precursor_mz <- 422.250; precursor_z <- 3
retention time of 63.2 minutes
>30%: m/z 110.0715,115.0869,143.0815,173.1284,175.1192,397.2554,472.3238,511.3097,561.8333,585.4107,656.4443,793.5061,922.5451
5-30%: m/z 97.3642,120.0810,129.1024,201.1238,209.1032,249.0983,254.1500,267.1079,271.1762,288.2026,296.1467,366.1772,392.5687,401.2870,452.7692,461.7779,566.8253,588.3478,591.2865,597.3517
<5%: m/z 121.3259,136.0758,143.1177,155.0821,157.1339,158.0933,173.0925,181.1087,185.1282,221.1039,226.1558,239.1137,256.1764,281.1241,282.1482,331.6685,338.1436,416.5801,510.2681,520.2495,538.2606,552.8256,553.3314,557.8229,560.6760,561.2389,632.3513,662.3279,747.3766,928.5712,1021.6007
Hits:
1) AATVEHALALLR: near certain
Calculated monoisotopic mass: 1263.7299 Da; Backbone bonds with an ion: 11 of 11; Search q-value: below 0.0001; Precursor neutral mass: 1263.728 Da
Annotated peaks: 110.0715 imm. H | 115.0869 a2 | 143.0815 b2 | 155.0821 AT-H2O internal | 157.1339 AL-CO internal | 158.0933 y1-NH3 | 173.0925 AT internal | 173.1284 TV-CO internal | 175.1192 y1 | 181.1087 HA-CO internal | 185.1282 AL internal | 201.1238 TV internal | 209.1032 HA internal | 239.1137 EH-CO internal | 249.0983 EH-H2O internal | 267.1079 EH internal | 271.1762 y2-NH3 | 288.2026 y2 | 296.1467 b6-H2O^2+ | 331.6685 b7-H2O^2+ | 338.1436 EHA internal | 366.1772 VEH internal | 397.2554 y7^2+ | 401.2870 y3 | 416.5801 p-NH3^3+ | 452.7692 y8-H2O^2+ | 461.7779 y8^2+ | 472.3238 y4 | 511.3097 y9^2+ | 552.8256 y10-H2O^2+ | 553.3314 y10-H2O^2+ isotope | 561.8333 y10^2+ | 585.4107 y5 | 588.3478 y11-H2O^2+ | 591.2865 b6-H2O | 597.3517 y11^2+ | 656.4443 y6 | 662.3279 b7-H2O | 793.5061 y7 | 922.5451 y8 | 1021.6007 y9

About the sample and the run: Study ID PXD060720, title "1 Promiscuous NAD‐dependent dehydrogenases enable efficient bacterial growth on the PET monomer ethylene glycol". This sample is of Paracoccus denitrificans SD1 origin. Conditions of this sample: material: cells. The enzyme used for digestion was trypsin. How were the spectra acquired? On Orbitrap Exploris 480, using HCD.